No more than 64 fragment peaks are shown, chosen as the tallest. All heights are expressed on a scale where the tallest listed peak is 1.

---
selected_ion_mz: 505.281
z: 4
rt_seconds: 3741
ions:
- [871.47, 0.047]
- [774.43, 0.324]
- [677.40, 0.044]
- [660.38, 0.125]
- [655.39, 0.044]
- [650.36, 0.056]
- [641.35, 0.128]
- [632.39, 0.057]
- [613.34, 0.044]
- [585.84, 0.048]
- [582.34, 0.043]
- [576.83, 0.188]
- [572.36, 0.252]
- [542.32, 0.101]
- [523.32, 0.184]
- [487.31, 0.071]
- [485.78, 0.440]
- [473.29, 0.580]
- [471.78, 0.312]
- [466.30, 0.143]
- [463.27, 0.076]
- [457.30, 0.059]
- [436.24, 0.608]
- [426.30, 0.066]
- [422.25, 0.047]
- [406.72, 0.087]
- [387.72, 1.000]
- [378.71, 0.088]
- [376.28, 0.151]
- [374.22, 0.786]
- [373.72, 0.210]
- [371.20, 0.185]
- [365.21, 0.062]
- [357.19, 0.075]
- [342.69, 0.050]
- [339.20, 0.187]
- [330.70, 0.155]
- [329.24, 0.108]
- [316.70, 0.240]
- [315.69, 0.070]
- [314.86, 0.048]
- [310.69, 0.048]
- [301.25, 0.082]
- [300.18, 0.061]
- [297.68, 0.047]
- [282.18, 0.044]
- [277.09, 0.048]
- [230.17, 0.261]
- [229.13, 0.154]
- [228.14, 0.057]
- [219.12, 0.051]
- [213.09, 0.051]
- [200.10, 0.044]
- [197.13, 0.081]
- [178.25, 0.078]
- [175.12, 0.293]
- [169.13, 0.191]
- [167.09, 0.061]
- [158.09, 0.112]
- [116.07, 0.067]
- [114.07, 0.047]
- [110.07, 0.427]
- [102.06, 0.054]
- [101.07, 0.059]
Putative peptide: [TMT6plex]-VHGHNPVLSEM[Oxidation]VVGAAR, almost certain
Modified residues: a TMT 6/10/11-plex tag on the N-terminus and oxidation on M11
Calculated monoisotopic mass: 2017.0730 Da
Explained intensity: 73%
Backbone bonds with an ion: 14 of 16
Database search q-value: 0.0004
Protein match: Carbon monoxide dehydrogenase (Dhaf_2798, B8FXA3)
Protein positions: 279-295
Organism: Desulfitobacterium hafniense
Peptide ends: one end was not made by the enzyme
Ions assigned:
175.12	y1
374.22	y4
473.29	y5
572.36	y6
329.24	b1
466.30	b2
523.32	b3
660.38	b4
330.70	b4++
774.43	b5
387.72	b5++
436.24	b6++
485.78	b7++
542.32	b8++
585.84	b9++
650.36	b10++
158.09	y1-NH3
229.13	y2-NH3
357.19	y4-NH3
655.39	y7-CH4SO
871.47	y9-CH4SO
378.71	b5-H2O++
576.83	b9-H2O++
641.35	b10-H2O++
301.25	a1
632.39	a4
169.13	int PV-CO
197.13	int PV
200.10	int GAA
228.14	int VGA
277.09	int EM[Oxidation]
102.06	immonium E
110.07	immonium H
230.17	intact tag

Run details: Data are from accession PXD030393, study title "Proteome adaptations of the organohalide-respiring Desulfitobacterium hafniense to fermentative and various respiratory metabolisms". Organism: Desulfitobacterium hafniense DCB-2. Sample details: strain: DCB-2; material: cells; extract: OFF-Gel peptide fraction; fraction: 09. The digest was prepared with trypsin. Acquired on Orbitrap Fusion Lumos with HCD.